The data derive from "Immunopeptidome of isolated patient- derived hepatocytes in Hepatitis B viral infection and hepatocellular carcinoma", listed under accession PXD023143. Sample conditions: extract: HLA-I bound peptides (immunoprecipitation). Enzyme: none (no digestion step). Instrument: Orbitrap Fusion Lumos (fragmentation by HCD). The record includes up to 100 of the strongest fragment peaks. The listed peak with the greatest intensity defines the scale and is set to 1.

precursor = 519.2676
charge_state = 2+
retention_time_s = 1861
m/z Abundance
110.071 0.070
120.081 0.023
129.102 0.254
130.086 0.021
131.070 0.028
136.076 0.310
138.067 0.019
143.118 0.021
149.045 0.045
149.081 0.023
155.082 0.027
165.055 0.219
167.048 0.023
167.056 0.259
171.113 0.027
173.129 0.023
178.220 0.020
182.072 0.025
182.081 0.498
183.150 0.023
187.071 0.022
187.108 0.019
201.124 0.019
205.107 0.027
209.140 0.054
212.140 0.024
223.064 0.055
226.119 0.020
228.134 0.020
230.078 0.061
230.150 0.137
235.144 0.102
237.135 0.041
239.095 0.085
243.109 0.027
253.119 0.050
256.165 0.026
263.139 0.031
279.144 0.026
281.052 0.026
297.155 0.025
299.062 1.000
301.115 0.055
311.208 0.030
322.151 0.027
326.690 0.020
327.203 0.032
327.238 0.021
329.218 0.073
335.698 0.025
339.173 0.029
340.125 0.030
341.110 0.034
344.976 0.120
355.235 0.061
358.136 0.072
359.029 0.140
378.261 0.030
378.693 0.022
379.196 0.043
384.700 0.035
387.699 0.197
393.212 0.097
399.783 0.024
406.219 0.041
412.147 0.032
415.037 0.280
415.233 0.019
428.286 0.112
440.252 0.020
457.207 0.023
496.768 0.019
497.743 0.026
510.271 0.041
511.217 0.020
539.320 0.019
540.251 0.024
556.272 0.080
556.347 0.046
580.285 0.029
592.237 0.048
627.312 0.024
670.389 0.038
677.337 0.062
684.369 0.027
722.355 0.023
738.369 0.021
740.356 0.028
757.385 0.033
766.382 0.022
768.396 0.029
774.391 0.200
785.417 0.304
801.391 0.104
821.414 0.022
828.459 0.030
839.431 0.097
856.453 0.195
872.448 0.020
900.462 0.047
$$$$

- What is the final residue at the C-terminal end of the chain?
  Tyrosine [Y].

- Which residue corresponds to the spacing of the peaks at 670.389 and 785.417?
  Delta = 115.028; match: aspartate (D) (residue mass 115.027).

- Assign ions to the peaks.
  182.081 [y1 +Y]; 253.119 [y2 +A]; 230.150 [b2 +TK]; 329.218 [b3 +V]; 428.286 [b4 +V]; 556.347 [b5 +Q]; 670.389 [b6 +N]; 335.698 [b6++]; 785.417 [b7 +D]; 393.212 [b7++]; 856.453 [b8 +A]; 592.237 [y5-H2O]; 212.140 [b2-H2O]; 311.208 [b3-H2O]; 539.320 [b5-NH3]; 326.690 [b6-H2O++]; 768.396 [b7-NH3]; 384.700 [b7-NH3++]; 839.431 [b8-NH3]; 828.459 [a8]; 301.115 [internal-NDA]; 327.203 [internal-VVQ]; 327.238 [internal-KVV]; 358.136 [internal-QND]; 457.207 [internal-VQND]; 136.076 [imm(Y)]

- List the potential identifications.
  TKVVQNDAY
Certainty: very strong
Could also be: none in contention

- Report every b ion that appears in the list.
  b2, b3, b4, b5, b6, b7 and b8.

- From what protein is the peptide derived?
  Polymerase delta-interacting protein 3 (POLDIP3, Q9BY77), residues 228 to 236.

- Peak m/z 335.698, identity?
  m/z 335.698 is identified as b6++, representing the first 6 residues (TKVVQN), charge 2+.